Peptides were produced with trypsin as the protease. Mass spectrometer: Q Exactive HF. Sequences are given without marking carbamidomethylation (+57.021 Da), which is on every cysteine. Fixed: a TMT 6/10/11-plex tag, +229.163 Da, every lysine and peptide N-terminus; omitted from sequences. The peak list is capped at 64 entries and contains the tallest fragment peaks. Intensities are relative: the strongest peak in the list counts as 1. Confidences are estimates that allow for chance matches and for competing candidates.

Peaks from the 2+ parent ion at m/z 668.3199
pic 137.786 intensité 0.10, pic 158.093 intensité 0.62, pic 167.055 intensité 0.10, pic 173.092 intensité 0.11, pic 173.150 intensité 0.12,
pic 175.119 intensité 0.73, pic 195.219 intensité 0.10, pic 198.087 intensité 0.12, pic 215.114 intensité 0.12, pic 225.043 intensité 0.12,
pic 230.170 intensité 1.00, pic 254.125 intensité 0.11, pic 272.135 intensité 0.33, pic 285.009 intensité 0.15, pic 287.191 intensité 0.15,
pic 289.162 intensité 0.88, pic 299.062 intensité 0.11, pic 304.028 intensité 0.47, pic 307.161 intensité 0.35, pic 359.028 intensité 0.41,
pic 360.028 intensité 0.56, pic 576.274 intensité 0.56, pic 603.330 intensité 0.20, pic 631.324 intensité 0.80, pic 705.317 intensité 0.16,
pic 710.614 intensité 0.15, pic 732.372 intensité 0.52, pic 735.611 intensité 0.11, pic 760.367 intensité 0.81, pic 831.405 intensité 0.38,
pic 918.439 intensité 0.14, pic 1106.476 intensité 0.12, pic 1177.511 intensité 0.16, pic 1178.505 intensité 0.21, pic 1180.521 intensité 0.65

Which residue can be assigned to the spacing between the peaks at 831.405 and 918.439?
The difference is 87.034, which corresponds to serine (S), residue mass 87.032.

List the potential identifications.
GGGTEEASEGGR (99%)

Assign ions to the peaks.
175.119 y_1
289.162 y_3
576.274 y_6
705.317 y_7
287.191 b_1
631.324 b_5
760.367 b_6
831.405 b_7
918.439 b_8
158.093 y_1-NH3
215.114 y_2-NH3
272.135 y_3-NH3
603.330 a_5
732.372 a_6
230.170 intact tag

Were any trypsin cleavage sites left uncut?
Missed sites: 0.

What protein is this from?
Gamma-taxilin (Txlng, Q8BHN1), residues 13 to 24.